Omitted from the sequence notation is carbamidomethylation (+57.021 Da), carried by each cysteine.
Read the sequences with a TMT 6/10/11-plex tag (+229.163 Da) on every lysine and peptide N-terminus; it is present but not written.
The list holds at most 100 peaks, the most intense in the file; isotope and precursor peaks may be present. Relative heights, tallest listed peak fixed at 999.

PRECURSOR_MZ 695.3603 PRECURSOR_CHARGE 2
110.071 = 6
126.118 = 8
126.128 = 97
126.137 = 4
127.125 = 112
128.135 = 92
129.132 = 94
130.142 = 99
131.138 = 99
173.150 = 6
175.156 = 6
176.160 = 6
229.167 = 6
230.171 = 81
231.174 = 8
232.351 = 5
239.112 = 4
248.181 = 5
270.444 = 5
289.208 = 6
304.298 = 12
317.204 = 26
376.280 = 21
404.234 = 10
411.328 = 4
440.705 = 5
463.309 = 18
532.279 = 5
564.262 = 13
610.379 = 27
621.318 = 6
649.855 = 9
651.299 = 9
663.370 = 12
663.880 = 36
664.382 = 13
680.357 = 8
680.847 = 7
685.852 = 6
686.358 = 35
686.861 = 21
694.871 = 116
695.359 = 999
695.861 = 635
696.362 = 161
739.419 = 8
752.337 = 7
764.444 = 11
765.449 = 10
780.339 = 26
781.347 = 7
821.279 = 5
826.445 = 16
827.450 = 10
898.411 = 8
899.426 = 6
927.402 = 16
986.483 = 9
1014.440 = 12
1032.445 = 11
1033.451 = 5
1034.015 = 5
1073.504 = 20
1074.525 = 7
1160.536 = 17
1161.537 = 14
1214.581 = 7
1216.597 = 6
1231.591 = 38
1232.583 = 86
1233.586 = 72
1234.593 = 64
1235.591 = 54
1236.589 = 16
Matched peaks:
- y1, 376.280
- y2, 463.309
- y3, 610.379
- y4, 739.419
- y5, 826.445
- y6, 986.483
- y7, 1073.504
- b1, 317.204
- b2, 404.234
- b3, 564.262
- b4, 651.299
- b5, 780.339
- b6, 927.402
- b7, 1014.440
- a1, 289.208
- prec-H2O++, 686.358
- prec++, 695.359
- whole tag, 230.171
- tag reporter, 126.118
- tag reporter, 126.128
- tag reporter, 127.125
- tag reporter, 128.135
- tag reporter, 129.132
- tag reporter, 130.142
- tag reporter, 131.138
- whole tag iso1, 231.174
- prec-H2O++ iso1, 686.861
- prec++ iso1, 695.861
- prec++ iso2, 696.362
- b5 iso1, 781.347
- y5 iso1, 827.450
Sequence: SSCSEFSK
How sure: near certain, 99%
Elemental formula: C53[13C]8H98N12[15N]2O20S
Theoretical neutral mass: 1388.7012 Da
Precursor mass error: +3.5 ppm
Intensity explained: 79%
Backbone bonds with an ion: 7 of 7
Order taken from the database: none

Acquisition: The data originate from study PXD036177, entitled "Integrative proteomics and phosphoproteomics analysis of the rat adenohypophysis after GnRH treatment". The material is from Rattus norvegicus. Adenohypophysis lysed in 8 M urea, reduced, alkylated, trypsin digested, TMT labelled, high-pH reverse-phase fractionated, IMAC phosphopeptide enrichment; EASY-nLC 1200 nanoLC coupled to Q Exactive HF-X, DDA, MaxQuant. Sample details: material: adenohypophysis; multiplexed conditions: negative control and GnRH (gonadorelin) treated. Protease for the digest: trypsin. Peptides were fragmented with HCD.